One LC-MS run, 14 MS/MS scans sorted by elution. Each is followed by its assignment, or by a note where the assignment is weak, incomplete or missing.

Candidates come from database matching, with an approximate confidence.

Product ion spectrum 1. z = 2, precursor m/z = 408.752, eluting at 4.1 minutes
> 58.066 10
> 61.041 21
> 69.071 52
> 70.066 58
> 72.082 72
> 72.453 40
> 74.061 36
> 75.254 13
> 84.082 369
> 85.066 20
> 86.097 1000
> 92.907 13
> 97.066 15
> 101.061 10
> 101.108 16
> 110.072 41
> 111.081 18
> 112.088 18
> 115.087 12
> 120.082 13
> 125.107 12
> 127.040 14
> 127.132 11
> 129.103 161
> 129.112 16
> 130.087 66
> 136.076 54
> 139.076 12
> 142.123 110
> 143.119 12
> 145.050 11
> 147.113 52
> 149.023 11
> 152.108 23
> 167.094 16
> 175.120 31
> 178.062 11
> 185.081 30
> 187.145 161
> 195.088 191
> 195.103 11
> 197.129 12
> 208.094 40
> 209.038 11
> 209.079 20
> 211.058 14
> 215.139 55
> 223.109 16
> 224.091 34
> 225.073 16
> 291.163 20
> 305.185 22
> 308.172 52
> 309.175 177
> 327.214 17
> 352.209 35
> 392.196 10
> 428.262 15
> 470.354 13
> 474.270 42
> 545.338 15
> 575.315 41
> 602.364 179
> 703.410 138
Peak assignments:
147.11: y1 +K
545.34: y4 +LRE
602.36: y5 +G
703.41: y6 +T
352.21: y6^2+
215.14: b2 +IT
129.10: y1-18
130.09: y1-17
197.13: b2-18
187.15: a2
327.21: internal GLR
428.26: internal TGLR
74.06: immonium T
84.08: immonium K-17
86.10: immonium L/I
101.11: immonium K
112.09: immonium R-17
Best candidate: ITGLREK
Conf.: 0.45

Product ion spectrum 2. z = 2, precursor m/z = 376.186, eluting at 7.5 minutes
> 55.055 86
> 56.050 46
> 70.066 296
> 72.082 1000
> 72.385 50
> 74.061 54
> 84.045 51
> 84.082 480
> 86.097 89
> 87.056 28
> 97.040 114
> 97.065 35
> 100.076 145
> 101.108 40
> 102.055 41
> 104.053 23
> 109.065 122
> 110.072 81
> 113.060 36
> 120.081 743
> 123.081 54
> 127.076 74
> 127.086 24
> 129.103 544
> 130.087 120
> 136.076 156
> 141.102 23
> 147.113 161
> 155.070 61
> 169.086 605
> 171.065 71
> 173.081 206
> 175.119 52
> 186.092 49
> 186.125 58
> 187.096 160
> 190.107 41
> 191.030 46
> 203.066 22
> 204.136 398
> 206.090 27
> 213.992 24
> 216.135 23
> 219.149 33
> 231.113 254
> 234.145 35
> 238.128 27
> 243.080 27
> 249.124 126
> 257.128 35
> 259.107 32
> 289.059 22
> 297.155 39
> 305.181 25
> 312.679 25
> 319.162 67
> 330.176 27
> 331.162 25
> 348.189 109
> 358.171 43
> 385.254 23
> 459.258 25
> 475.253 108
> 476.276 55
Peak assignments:
147.11: y1 +K
204.14: y2 +G
319.16: y3 +D
475.25: y5 +VG
238.13: y5^2+
129.10: y1-18
130.09: y1-17
186.13: y2-18
358.17: y4-18
259.11: b2-18
102.06: a1
249.12: a2
348.19: a3
72.08: immonium V
84.05: immonium E-18
84.08: immonium K-17
101.11: immonium K
120.08: immonium F
Best candidate: EFVGDGK
Conf.: 0.55

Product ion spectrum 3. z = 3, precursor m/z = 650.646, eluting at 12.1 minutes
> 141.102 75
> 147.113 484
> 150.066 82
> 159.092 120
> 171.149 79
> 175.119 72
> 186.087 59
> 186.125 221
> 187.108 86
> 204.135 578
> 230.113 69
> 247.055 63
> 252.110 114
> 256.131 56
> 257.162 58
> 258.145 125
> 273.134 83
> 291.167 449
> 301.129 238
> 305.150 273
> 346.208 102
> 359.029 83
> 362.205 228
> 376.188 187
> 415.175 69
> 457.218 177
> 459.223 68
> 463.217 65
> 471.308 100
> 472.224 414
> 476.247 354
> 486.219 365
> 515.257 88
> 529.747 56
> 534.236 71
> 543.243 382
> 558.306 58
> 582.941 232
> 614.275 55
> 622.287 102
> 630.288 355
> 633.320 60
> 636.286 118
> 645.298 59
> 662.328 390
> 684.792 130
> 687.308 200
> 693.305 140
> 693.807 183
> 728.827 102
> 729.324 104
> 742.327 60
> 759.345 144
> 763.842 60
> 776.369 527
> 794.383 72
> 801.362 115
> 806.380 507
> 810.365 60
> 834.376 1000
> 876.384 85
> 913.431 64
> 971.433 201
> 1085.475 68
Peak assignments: no ion series assigned
Best candidate: unknown

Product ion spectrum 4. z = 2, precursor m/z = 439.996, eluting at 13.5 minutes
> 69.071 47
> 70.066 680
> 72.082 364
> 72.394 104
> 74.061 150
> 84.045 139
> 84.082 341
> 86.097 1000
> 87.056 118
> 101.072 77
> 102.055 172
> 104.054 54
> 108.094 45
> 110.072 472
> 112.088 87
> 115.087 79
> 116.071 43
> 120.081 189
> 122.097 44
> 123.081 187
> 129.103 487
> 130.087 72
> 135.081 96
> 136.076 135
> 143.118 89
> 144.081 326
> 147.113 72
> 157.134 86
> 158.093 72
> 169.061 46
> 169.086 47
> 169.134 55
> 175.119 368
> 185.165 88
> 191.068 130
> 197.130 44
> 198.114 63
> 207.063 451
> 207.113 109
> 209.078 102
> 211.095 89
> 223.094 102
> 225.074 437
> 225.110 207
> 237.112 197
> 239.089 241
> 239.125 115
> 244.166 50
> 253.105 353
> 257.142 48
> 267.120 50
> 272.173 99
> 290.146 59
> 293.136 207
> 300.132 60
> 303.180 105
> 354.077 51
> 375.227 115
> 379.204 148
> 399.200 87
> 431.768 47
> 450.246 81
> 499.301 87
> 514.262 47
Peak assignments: no ion series assigned
Best candidate: no confident match

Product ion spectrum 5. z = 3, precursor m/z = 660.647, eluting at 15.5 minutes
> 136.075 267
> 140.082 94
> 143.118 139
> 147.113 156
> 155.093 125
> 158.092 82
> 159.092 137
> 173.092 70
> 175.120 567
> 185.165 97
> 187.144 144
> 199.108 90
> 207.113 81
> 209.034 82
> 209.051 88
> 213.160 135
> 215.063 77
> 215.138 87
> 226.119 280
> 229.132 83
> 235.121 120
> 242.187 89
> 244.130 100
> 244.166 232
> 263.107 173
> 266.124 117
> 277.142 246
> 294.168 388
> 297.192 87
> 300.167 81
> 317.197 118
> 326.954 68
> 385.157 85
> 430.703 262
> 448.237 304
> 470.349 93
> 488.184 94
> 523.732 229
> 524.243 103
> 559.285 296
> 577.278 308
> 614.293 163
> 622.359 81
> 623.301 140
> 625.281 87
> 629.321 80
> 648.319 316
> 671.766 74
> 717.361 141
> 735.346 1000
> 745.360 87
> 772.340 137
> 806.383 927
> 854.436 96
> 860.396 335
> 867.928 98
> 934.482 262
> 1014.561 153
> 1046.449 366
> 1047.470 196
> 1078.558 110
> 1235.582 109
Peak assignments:
175.12: y1 +R
317.20: y3 +AA
448.24: y4 +M
577.28: y5 +E
648.32: y6 +A
735.35: y7 +S
806.38: y8 +A
934.48: y9 +K
1235.58: y12 +DAD
294.17: b2 +HR
559.29: b4 +HQ
745.36: b5 +W
860.40: b6 +D
430.70: b6^2+
1046.45: b8 +AD
523.73: b8^2+
623.30: b10^2+ +KA
158.09: y1-17
229.13: y2-17
300.17: y3-17
277.14: b2-17
207.11: b3-18^2+
614.29: b10-18^2+
244.13: internal DK
266.12: internal HQ
488.18: internal WDAD
159.09: immonium W
Best candidate: HRHQWDADKASAEMAAR
Conf.: 0.99
Theoretical neutral mass: 1978.9180 Da; Taxon: Nitrospira moscoviensis

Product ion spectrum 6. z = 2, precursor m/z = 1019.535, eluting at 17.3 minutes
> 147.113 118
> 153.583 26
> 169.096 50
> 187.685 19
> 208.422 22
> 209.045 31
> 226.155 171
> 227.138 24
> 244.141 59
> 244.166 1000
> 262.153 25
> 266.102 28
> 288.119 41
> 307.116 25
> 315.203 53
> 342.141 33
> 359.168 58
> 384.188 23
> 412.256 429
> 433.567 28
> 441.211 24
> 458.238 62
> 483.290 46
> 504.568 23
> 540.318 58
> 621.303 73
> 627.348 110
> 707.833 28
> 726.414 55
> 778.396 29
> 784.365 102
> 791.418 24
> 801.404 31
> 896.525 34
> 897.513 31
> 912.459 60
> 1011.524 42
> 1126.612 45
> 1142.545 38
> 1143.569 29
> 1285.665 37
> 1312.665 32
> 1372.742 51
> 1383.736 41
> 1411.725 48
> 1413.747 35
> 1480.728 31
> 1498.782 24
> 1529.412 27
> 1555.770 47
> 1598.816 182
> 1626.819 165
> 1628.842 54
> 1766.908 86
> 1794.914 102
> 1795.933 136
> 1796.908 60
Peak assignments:
147.11: y1 +K
244.17: y2 +P
315.20: y3 +A
412.26: y4 +P
483.29: y5 +A
540.32: y6 +G
627.35: y7 +S
726.41: y8 +V
896.53: y10 +GI
1126.61: y12 +TE
244.14: b2 +SR
359.17: b3 +D
458.24: b4 +V
621.30: b5 +Y
784.37: b6 +Y
912.46: b7 +K
1142.55: b9 +TE
1312.67: b11 +GI
1411.73: b12 +V
1555.77: b14 +SG
778.40: b14^2+
1626.82: b15 +A
1794.91: b17 +PA
226.16: y2-18
227.14: y2-17
342.14: b3-17
441.21: b4-17
1383.74: a12
1598.82: a15
1766.91: a17
169.10: internal AP
288.12: internal TEG
Best candidate: SRDVYYKTEGIVSGAPAPK
Conf.: 0.99
Theoretical neutral mass: 2037.0531 Da; Taxon: Nitrospira moscoviensis

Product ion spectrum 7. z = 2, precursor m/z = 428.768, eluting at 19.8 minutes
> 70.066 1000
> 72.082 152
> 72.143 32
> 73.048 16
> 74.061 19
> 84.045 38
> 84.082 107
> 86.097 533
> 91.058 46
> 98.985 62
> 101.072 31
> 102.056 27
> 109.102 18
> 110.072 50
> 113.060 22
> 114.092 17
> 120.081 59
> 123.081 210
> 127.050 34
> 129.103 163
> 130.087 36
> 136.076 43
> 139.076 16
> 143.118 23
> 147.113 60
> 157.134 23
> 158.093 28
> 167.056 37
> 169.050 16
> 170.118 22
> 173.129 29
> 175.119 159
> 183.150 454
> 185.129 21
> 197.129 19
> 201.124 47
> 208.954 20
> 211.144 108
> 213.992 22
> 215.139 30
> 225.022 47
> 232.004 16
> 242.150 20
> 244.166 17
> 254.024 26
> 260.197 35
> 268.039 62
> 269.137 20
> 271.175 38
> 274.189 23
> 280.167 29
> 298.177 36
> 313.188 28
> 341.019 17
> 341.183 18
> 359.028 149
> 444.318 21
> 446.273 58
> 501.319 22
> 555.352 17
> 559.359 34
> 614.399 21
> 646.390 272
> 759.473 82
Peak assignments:
175.12: y1 +R
446.27: y4 +SAL
559.36: y5 +I
646.39: y6 +S
759.47: y7 +L
211.14: b2 +PL
298.18: b3 +S
158.09: y1-17
271.18: y2-17
280.17: b3-18
183.15: a2
157.13: internal AL-28
173.13: internal LS-28
185.13: internal AL
201.12: internal LS
70.07: immonium P
86.10: immonium L/I
Best candidate: PLSISALR
Conf.: 0.75

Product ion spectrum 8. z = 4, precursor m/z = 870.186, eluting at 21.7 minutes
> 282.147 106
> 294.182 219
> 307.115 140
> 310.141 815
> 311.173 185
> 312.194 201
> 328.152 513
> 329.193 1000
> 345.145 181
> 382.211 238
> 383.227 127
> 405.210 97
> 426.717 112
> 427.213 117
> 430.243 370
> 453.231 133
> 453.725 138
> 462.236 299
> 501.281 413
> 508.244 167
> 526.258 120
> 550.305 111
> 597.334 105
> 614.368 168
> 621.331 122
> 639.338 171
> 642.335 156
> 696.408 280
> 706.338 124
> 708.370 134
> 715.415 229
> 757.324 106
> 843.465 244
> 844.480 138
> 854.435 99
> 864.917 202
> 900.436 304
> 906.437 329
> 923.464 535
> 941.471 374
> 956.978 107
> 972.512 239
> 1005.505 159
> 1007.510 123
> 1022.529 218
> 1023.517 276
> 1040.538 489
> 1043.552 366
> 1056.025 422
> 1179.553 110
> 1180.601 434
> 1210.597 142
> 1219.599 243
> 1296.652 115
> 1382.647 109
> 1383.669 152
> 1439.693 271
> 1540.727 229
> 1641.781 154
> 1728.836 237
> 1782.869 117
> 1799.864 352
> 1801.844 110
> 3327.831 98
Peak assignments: no ion series assigned
Best candidate: no reliable match

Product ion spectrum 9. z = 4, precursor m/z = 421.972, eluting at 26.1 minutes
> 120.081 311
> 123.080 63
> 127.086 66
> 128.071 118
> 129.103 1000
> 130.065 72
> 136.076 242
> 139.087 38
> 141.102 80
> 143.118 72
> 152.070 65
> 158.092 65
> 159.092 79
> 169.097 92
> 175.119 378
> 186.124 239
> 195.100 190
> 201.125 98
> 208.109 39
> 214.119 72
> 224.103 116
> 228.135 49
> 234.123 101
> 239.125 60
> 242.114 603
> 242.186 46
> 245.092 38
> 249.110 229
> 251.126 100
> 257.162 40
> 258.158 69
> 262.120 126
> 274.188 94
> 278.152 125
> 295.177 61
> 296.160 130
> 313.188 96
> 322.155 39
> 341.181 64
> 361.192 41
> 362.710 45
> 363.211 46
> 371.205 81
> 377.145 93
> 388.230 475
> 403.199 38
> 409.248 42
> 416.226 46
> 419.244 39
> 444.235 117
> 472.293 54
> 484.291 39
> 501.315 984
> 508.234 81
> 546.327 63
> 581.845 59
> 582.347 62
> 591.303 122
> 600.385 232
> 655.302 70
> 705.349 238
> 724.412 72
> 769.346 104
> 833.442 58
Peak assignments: no ion series assigned
Best candidate: no confident match

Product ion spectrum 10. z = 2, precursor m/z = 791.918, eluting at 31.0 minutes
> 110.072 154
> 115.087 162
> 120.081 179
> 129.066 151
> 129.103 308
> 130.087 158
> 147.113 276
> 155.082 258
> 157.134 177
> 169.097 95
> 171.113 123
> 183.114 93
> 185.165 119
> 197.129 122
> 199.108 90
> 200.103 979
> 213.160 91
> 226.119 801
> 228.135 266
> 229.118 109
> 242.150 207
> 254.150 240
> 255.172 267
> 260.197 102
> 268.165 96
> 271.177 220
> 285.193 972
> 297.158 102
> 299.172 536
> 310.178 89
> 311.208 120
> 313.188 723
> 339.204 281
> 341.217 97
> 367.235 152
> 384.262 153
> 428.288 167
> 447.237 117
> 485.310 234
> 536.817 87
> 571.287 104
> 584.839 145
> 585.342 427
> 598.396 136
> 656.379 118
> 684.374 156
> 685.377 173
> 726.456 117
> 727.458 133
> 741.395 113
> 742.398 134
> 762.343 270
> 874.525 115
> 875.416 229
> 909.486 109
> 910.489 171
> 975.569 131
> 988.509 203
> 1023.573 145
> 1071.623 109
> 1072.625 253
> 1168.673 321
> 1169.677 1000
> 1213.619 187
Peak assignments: no ion series assigned
Best candidate: unidentified
A peptide near this m/z would explain some peaks: AGAIVPPTFGALGPAIK (2+), giving b2 129.07, y1 147.11, b3 200.10, y2 260.20, b4 313.19, y4 428.29, y5 485.31, y6 598.40, y8 726.46, y11 1071.62, y12 1168.67

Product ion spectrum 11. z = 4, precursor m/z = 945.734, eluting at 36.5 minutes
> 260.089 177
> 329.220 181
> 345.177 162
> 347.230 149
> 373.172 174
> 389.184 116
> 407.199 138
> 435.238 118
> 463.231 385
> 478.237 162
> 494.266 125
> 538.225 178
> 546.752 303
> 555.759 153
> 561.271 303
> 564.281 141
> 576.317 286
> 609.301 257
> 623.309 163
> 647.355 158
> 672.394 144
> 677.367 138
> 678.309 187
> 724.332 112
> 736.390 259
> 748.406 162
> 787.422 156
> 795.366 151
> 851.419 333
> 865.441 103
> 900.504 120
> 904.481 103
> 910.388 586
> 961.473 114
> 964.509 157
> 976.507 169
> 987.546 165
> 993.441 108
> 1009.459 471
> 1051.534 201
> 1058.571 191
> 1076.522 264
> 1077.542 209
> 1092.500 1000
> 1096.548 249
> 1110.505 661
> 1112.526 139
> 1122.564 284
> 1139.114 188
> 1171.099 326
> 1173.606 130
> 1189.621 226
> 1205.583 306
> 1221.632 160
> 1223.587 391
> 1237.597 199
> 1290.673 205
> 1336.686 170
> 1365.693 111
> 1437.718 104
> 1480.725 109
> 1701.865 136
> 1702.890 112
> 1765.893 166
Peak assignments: no ion series assigned
Best candidate: no confident match

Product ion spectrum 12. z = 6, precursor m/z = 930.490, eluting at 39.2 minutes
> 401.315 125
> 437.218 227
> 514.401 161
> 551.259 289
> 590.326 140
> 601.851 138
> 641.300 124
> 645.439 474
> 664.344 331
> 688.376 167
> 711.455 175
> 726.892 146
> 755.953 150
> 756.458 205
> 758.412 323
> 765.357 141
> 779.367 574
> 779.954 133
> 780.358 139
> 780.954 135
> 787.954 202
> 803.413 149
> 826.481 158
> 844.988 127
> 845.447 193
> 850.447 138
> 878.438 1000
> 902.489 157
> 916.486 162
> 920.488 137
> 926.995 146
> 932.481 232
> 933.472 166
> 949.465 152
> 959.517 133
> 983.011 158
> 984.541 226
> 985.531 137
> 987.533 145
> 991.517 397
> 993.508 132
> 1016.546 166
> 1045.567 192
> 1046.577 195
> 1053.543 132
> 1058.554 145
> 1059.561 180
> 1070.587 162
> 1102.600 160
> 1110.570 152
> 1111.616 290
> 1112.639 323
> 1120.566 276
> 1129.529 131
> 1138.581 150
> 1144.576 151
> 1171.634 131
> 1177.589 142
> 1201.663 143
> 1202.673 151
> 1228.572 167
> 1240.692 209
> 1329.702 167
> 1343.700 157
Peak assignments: no ion series assigned
Best candidate: no peptide assigned

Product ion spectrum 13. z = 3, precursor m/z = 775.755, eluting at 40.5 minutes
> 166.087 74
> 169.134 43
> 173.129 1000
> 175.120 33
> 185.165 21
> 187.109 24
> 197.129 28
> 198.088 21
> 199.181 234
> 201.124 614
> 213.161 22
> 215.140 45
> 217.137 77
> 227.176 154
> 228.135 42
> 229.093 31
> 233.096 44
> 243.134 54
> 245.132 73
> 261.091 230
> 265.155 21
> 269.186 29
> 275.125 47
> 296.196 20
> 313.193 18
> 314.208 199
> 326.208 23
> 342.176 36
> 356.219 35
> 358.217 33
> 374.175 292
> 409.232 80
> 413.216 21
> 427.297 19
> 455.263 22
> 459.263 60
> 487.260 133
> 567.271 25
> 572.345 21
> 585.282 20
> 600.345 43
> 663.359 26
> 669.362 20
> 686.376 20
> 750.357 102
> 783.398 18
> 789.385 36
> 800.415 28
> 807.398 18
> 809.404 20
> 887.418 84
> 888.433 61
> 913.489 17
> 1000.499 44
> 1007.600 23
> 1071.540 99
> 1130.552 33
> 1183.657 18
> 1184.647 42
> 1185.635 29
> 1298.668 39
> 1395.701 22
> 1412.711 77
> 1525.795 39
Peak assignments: no ion series assigned
Best candidate: none found

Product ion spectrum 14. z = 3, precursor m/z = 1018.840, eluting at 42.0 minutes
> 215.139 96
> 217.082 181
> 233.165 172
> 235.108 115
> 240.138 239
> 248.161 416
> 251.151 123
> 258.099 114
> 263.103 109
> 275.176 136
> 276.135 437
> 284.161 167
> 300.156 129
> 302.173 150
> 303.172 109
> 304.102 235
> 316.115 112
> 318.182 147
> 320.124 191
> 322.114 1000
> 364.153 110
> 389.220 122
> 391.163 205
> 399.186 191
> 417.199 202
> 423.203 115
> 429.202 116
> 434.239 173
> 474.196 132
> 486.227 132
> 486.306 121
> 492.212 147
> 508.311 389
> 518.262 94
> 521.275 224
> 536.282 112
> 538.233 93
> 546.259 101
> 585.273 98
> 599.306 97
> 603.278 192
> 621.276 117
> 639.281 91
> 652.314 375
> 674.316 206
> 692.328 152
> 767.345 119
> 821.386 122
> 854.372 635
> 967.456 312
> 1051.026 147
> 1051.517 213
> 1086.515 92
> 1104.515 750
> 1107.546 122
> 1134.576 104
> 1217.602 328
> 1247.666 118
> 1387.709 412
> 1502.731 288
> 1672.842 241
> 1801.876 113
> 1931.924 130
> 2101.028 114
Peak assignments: no ion series assigned
Best candidate: no reliable match

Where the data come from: The sample was prepared from Nitrospira moscoviensis. Soluble proteins: bead/sonication lysis, TCA precipitation, urea, DTT/IAM, trypsin, high pH RP fractionation (8 fractions). Membranes: French press, ultracentrifugation, DDM solubilisation, LysC/trypsin/chymotrypsin digests, Oasis HLB. Nano-LC DDA on Q Exactive Plus, duplicate injections. Sample conditions: strain: M-1; genome: NZ_CP011801.1; material: cells; medium: NOB mineral salts medium with nitrite; setting: membrane bioreactor, steady state; extract: membrane protein fraction (DDM solubilised). Peptides were generated by digestion with trypsin.